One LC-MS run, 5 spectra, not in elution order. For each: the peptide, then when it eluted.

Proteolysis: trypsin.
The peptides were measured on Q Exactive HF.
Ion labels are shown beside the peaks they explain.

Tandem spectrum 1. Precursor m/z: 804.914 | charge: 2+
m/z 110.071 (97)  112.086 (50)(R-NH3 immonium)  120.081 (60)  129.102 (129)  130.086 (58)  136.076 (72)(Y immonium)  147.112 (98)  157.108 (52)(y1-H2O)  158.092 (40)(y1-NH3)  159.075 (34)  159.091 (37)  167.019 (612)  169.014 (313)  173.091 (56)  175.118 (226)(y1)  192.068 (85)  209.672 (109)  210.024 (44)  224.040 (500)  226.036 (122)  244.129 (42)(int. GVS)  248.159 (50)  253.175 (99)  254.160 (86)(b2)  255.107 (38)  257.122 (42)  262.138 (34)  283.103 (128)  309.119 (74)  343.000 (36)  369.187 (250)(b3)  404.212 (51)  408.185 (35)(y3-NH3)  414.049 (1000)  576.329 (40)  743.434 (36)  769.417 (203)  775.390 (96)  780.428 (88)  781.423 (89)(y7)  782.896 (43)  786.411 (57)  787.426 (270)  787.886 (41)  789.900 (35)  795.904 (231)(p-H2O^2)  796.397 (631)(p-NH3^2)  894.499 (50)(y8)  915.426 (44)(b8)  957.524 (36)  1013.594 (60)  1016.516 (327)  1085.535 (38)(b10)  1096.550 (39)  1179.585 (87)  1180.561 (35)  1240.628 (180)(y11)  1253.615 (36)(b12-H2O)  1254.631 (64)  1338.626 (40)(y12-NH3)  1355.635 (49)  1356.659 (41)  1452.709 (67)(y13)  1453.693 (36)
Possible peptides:
- RPDNTMLSLGVSYR 99%
Recorded at 37.2 min

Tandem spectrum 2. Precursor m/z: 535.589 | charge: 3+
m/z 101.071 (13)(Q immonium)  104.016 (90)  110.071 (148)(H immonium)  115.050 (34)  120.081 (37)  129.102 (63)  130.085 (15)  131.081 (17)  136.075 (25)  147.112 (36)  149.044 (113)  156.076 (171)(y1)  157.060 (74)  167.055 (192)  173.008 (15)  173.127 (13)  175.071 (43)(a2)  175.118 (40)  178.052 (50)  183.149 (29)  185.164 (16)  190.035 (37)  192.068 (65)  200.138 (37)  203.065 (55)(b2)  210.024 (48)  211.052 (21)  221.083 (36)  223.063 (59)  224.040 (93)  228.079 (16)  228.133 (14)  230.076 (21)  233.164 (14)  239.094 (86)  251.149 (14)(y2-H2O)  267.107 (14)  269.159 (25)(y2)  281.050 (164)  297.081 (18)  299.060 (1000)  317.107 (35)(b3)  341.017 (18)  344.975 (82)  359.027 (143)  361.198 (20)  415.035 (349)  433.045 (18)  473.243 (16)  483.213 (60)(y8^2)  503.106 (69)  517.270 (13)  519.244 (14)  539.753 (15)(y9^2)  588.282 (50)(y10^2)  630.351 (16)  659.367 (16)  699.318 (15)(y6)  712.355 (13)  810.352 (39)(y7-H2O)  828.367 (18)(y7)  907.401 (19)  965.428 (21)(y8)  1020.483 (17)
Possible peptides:
- SDNLPLHENGMQIH 99%
Recorded at 31.1 min

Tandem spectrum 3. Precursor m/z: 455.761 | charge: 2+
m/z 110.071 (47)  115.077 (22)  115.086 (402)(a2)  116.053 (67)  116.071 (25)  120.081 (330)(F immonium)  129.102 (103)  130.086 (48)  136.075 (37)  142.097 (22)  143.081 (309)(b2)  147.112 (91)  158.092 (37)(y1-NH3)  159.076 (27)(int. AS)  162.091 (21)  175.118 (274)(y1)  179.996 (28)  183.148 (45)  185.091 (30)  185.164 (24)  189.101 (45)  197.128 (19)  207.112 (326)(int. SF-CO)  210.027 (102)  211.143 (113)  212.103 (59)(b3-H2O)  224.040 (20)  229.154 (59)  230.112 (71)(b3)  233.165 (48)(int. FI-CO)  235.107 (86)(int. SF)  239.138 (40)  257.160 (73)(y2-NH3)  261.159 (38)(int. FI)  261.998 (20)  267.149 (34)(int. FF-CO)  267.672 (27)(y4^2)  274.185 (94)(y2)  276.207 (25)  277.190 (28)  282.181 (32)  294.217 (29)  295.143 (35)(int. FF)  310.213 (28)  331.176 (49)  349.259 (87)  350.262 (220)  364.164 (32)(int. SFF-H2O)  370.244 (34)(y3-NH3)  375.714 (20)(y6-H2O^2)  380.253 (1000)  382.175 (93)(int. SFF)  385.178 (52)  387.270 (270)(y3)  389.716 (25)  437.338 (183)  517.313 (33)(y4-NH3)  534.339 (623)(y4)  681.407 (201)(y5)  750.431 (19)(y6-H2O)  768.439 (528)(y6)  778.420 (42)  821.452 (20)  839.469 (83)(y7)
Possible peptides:
- AASFFIVR 99%
Recorded at 42.4 min

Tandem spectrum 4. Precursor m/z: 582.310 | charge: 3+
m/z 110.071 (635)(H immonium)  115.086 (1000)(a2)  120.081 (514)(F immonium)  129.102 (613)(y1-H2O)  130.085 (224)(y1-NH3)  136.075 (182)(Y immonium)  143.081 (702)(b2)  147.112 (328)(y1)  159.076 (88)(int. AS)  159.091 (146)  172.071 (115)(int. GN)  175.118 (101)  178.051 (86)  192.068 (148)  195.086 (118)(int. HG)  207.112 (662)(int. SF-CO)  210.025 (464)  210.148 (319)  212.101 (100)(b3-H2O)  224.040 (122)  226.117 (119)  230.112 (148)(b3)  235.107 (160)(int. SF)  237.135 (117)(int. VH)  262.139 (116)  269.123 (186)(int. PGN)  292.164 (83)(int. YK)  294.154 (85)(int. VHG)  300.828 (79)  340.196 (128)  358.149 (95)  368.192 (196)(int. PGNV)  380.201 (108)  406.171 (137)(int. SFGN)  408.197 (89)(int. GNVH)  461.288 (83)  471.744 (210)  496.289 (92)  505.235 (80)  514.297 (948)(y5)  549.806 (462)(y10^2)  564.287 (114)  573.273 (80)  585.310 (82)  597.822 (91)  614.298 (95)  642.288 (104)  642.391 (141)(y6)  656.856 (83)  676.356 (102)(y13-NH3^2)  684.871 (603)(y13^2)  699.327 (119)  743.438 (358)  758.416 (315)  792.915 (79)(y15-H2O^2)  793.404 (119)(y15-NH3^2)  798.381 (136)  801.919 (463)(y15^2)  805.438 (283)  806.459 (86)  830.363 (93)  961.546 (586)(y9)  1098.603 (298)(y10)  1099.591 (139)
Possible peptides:
- AASFGNVHGVYKPGNVK 99%
Recorded at 24.6 min

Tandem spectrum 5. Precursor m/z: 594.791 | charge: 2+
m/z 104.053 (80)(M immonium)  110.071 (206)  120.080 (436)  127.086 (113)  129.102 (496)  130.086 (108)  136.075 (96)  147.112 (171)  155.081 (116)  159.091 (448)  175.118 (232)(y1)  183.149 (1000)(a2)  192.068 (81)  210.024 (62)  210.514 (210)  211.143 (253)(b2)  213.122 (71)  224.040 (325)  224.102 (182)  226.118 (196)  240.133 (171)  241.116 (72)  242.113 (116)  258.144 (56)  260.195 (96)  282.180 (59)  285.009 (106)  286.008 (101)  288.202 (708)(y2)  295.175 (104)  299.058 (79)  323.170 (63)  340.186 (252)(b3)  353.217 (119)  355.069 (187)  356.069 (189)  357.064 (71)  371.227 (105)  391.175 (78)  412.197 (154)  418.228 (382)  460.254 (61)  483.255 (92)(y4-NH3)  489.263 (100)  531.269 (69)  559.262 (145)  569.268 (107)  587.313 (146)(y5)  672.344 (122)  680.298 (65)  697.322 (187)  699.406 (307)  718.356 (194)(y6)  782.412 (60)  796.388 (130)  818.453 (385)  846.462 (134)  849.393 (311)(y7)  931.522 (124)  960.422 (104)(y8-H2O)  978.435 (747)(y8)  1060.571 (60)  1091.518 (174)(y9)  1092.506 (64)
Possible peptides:
- PIEMMSPDLR 99%
Recorded at 38.6 min